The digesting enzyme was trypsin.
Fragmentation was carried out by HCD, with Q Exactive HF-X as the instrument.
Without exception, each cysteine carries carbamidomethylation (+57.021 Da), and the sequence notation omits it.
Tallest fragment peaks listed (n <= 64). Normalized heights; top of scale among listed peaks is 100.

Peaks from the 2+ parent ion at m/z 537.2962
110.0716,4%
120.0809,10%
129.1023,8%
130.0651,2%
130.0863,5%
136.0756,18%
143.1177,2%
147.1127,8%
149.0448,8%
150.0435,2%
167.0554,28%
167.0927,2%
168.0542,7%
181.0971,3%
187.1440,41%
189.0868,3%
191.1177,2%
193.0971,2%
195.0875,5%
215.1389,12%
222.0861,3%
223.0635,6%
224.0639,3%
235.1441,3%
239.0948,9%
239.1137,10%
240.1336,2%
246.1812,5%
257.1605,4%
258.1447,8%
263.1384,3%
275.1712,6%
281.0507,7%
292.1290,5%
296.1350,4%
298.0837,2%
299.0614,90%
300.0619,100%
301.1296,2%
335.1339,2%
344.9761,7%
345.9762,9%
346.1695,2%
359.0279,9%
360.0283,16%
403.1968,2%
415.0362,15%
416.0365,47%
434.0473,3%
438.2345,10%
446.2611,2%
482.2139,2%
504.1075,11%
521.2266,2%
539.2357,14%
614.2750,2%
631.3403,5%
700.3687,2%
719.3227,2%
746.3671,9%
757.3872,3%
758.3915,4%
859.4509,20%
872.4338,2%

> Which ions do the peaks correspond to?
147.1127 y1, 246.1812 y2, 446.2611 y4, 631.3403 y6, 746.3671 y7, 859.4509 y8, 215.1389 b2, 129.1023 y1-H2O, 130.0863 y1-NH3, 187.1440 a2

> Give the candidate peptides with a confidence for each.
TLLDNAAEVK [99%]